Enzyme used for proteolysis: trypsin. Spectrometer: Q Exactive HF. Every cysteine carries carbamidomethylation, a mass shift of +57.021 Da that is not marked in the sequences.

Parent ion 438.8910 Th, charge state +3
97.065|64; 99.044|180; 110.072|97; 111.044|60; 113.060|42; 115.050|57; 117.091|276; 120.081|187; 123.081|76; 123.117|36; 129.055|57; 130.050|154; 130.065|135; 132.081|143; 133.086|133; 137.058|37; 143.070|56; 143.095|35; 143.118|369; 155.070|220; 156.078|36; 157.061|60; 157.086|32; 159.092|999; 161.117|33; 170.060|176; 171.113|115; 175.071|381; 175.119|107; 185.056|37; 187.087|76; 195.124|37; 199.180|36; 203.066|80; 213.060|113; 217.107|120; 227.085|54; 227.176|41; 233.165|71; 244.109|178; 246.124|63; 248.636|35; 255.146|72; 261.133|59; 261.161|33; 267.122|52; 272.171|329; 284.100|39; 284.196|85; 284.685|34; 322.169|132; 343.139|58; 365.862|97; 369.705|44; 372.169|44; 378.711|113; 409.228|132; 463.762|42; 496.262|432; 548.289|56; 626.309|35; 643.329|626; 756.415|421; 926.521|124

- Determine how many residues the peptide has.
  A total of 11 residues.

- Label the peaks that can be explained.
  175.119 = y1 | 272.171 = y2 | 409.228 = y3 | 496.262 = y4 | 248.636 = y4^2 | 643.329 = y5 | 322.169 = y5^2 | 756.415 = y6 | 378.711 = y6^2 | 926.521 = y8 | 463.762 = y8^2 | 203.066 = b2 | 255.146 = y2-NH3 | 626.309 = y5-NH3 | 369.705 = y6-H2O^2 | 548.289 = y9-NH3^2 | 185.056 = b2-H2O | 175.071 = a2 | 143.118 = internal-GI-CO | 171.113 = internal-GI | 199.180 = internal-IL-CO | 227.176 = internal-IL | 233.165 = internal-LF-CO | 244.109 = internal-WG | 261.161 = internal-LF | 284.196 = internal-GIL | 372.169 = internal-FSH | 110.072 = immonium H | 120.081 = immonium F | 159.092 = immonium W

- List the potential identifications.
  DSWGILFSHPR
Estimated confidence: 99%